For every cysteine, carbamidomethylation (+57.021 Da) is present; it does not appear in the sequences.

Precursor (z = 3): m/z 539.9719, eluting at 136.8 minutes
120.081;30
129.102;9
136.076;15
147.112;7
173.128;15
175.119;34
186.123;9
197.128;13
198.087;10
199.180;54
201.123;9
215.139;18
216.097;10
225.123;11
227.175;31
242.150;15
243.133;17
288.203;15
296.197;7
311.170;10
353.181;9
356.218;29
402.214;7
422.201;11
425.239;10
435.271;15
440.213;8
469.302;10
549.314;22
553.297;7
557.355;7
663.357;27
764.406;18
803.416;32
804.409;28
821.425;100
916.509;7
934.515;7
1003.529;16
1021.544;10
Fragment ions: 175.119 is y1, 288.203 is y2, 435.271 is y3, 549.314 is y4, 663.357 is y5, 764.406 is y6, 821.425 is y7, 934.515 is y8, 1021.544 is y9, 227.175 is b2, 356.218 is b3, 469.302 is b4, 803.416 is y7-H2O, 402.214 is y7-H2O^2+, 1003.529 is y9-H2O, 199.180 is a2, 173.128 is int SI-CO, 198.087 is int QS-H2O, 201.123 is int SI, 215.139 is int LE-CO, 216.097 is int QS, 225.123 is int LE-H2O, 242.150 is int LQ, 243.133 is int LE, 120.081 is immonium F
First choice: LLELQSIGTNNFLR
Match probability: 99%
Not ruled out: none
Mods: none
Chemical formula: C72H120N20O22
Theoretical neutral mass: 1616.8886 Da
Precursor error: +3.3 ppm
Cleavages seen: 12 of 13
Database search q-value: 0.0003
Taxon: Mus musculus

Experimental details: Sample: Mus musculus. Experimental condition: genotype: wild type. Cleaved with trypsin. Fragmentation: HCD; instrument: Q Exactive Plus.